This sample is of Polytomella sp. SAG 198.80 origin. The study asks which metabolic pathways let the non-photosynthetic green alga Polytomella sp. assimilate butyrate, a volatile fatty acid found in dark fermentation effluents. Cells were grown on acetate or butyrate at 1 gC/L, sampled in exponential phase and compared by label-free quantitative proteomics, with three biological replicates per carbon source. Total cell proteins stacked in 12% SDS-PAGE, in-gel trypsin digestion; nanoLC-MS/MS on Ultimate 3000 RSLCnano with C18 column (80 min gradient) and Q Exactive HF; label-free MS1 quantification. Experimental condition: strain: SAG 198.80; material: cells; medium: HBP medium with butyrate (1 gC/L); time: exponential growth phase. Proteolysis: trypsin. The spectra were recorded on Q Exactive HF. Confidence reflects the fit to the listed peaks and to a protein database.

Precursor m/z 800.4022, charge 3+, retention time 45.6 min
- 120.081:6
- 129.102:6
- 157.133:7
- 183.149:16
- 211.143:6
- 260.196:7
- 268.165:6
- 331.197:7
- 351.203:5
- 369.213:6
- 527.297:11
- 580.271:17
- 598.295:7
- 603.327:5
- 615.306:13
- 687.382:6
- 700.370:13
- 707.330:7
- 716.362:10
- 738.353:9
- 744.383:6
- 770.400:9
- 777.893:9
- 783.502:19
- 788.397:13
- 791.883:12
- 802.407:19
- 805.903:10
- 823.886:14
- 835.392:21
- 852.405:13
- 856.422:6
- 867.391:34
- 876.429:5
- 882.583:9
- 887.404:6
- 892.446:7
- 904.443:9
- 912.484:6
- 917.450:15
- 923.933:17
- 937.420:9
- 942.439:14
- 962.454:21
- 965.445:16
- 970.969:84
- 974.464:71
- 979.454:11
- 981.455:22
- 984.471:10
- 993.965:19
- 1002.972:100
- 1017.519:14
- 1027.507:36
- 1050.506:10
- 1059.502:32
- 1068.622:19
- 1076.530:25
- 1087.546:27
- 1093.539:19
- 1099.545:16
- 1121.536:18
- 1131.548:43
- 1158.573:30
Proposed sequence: ALPLGTLSASETAALENM(+15.99)TTELK with a sodium ion in place of a proton (+21.982 Da); the site is not settled - tentative
Measured neutral mass: 2398.185 Da
Marked peaks:
129.10	y1-H2O
157.13	a2
260.20	y2
268.17	PLG internal
369.21	PLGT internal
791.88	y15-CH4SO^2
823.89	y15^2
835.39	y7-NH3
852.41	y7
867.39	y16^2
917.45	y8-CH4SO
923.93	y17^2
965.45	y18-H2O^2
970.97	y19-CH4SO^2
974.46	y18^2
981.46	y8
993.97	y19-H2O^2
1002.97	y19^2
1050.51	y20-H2O^2
1059.50	y20^2
1076.53	y9-H2O
1099.55	y21-NH3^2